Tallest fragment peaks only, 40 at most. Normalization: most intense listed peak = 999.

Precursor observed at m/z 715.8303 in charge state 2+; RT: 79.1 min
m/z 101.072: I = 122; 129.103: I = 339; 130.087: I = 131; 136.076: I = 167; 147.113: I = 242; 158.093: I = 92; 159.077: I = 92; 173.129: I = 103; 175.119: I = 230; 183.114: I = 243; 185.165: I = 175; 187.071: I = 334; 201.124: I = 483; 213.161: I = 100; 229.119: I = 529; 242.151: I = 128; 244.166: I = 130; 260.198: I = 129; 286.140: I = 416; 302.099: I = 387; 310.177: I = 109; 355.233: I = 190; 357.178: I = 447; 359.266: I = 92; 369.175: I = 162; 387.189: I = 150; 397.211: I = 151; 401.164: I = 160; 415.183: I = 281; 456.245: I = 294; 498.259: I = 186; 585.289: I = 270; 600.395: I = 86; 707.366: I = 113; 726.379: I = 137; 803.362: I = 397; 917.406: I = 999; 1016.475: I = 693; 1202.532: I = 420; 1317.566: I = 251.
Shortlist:
  LDGEVNSMSTSYK - 0.99
Molecular formula: C59H95N15O24S | Explained intensity: 69% | Cleavages seen: 11 of 12 | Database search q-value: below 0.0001 | Species: Mus musculus | Order not shown by the fragments: S7-M8
Matched peaks: [(129.103, "y1-H2O+"), (130.087, "y1-NH3+"), (136.076, "immonium Y"), (147.113, "y1+"), (159.077, "internal GE-CO"), (187.071, "internal GE"), (201.124, "a2+"), (229.119, "b2+"), (286.140, "b3+"), (302.099, "internal DGE"), (310.177, "y2+"), (387.189, "a4+"), (397.211, "y3+"), (415.183, "b4+"), (498.259, "y4+"), (585.289, "y5+"), (803.362, "y7+"), (917.406, "y8+"), (1016.475, "y9+"), (1202.532, "y11+"), (1317.566, "y12+")]

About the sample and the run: The material is from Mus musculus. The enzyme used for digestion was trypsin. Spectra from Q Exactive Plus, fragmentation method HCD.